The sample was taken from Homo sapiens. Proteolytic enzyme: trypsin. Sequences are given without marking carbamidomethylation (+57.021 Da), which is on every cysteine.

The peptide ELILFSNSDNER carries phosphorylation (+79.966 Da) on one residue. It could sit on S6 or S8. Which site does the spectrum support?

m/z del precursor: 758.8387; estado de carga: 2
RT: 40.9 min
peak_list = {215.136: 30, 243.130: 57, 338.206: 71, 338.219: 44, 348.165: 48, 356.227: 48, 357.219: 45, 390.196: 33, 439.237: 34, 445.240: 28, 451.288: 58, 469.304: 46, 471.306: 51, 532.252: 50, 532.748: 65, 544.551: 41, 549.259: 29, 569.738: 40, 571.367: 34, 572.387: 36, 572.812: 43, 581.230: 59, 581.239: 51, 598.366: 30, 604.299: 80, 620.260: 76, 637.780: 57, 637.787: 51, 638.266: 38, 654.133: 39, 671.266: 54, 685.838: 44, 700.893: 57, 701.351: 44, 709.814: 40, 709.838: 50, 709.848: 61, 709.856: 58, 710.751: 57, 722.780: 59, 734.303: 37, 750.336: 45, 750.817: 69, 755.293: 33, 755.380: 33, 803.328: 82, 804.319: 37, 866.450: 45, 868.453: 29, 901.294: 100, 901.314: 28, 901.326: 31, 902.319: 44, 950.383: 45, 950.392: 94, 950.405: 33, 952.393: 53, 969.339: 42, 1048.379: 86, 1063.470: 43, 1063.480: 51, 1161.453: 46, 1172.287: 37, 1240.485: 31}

The site is S6, and the peptide is written ELILFS[Phospho]NSDNER. Judged by y5 at 620.260 and y6 at 734.303, the fit is to S6 and not to S8.

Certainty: 98%
Assigned peaks:
m/z 950.392: y8-H3PO4
m/z 1048.379: y8
m/z 803.328: y7-H3PO4
m/z 620.260: y5
m/z 338.206: b3-H2O
m/z 532.748: y9-H3PO4++ 13C
m/z 709.848: parent-H3PO4++
m/z 581.230: y9++
m/z 451.288: b4-H2O
m/z 243.130: b2
m/z 637.780: y10++
m/z 1063.480: y9-H3PO4
m/z 532.252: y9-H3PO4++
m/z 469.304: b4
m/z 1161.453: y9
m/z 750.336: parent-NH3++
m/z 734.303: y6
m/z 215.136: a2
m/z 598.366: b5-H2O
m/z 901.314: y7